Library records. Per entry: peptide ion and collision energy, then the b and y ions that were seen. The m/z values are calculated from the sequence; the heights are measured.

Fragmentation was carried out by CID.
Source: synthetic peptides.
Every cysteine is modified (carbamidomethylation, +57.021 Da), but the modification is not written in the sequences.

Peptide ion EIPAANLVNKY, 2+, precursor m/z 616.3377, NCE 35
[
182.081|1% y1
243.134|5% b2
310.176|2% y2
340.187|1% b3
375.711|1% y6 2+
411.224|1% b4
411.229|1% y7 2+
424.219|5% y3
446.748|1% y8 2+
482.261|1% b5
495.274|100% y9 2+
523.287|3% y4
525.801|3% b10 2+
551.816|1% y10 2+
596.304|1% b6
636.372|2% y5
709.388|1% b7
750.414|4% y6
808.456|4% b8
821.452|2% y7
892.489|1% y8
922.499|1% b9
989.541|21% y9
1050.594|2% b10
]

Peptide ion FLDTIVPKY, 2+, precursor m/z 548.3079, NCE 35
[
182.081|2% y1
261.160|22% b2
310.176|6% y2
310.194|6% y5 2+
376.187|15% b3
407.229|100% y3
418.232|1% y7 2+
457.771|1% b8 2+
474.774|1% y8 2+
477.234|12% b4
506.297|58% y4
590.318|24% b5
619.381|14% y5
689.387|52% b6
720.429|14% y6
786.440|2% b7
835.456|73% y7
914.535|4% b8
948.540|2% y8
]

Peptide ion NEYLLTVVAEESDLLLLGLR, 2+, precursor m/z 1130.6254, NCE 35
[
345.224|10% y3
407.156|4% b3
520.240|9% b4
571.393|30% y5
629.356|2% y11 2+
633.324|16% b5
684.477|32% y6
734.372|14% b6
797.561|38% y7
814.467|7% y15 2+
833.440|32% b7
912.588|48% y8
927.551|12% y17 2+
932.509|24% b8
999.620|100% y9
1003.546|20% b9
1073.604|4% y19 2+
1257.705|28% y11
1261.631|18% b11
1328.742|15% y12
1348.663|10% b12
1427.810|52% y13
1463.690|10% b13
1526.879|20% y14
1576.774|14% b14
1627.927|11% y15
1689.858|43% b15
1741.011|9% y16
1802.942|13% b16
1916.026|11% b17
1973.048|12% b18
]